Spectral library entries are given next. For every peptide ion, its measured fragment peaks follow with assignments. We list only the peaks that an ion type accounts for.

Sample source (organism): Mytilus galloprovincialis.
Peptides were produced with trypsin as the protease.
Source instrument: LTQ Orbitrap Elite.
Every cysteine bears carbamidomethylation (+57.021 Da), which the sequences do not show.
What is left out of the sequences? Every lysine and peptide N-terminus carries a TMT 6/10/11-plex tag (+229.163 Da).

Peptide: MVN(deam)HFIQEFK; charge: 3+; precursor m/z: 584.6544
101.0700; 2 "immonium Q"
110.0707; 55 "immonium H"
120.0804; 38 "immonium F"
225.0981; 4 "internal N(deam)H-CO"
230.1698; 30 "whole tag"
253.0925; 2 "internal N(deam)H"
258.1079; 2 "internal QE"
333.2153; 5 "a1"
361.2103; 18 "b1"
376.2749; 23 "y1"
432.2820; 4 "a2"
460.2785; 17 "b2"
523.3427; 23 "y2"
575.3048; 100 "b3"
634.3755; 4 "y3-H2O"
652.3853; 22 "y3"
684.3677; 35 "a4"
694.3519; 3 "b4-H2O"
712.3633; 70 "b4"
762.4294; 3 "y4-H2O"
763.4188; 12 "y4-NH3"
780.4445; 17 "y4"
859.4265; 3 "b5"
893.5289; 6 "y5"
Chance of being right: 99%